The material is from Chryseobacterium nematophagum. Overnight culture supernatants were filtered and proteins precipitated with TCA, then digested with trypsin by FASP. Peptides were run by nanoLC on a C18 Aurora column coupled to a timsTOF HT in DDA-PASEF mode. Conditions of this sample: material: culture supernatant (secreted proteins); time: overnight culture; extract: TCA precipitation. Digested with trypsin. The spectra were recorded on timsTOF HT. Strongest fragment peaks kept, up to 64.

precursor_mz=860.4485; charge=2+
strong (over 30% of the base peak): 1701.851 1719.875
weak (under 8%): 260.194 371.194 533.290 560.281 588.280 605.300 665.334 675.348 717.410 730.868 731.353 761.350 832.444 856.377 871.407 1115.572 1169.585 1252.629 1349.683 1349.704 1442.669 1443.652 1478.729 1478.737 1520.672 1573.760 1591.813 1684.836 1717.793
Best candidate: QLEPHPWDALSADLK - 99%
Mods: none
Molecular formula: C78H118N20O24
Precursor error: +11.4 ppm
Matched intensity: 61%
Bonds covered: 10 of 14
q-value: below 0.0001
Source protein: Small ribosomal subunit protein bS1 (D1631_12990, A0A3M7L991)
Neutral mass: 1718.882 Da
Residues whose order the peaks leave open: P6-W7, A9-L10, S11-D13
Labelled peaks: y2 260.19, b3 371.19, y5 533.29, b5-NH3 588.28, b5 605.30, y12++ 675.35, y7 717.41, y13-H2O++ 730.87, y13-NH3++ 731.35, y8 832.44, b7-NH3 871.41, y10 1115.57, b10-H2O 1169.59, y11 1252.63, y12 1349.68, b13-H2O 1442.67, b13-NH3 1443.65, y13 1478.73, b14 1573.76, y14 1591.81, p 1719.88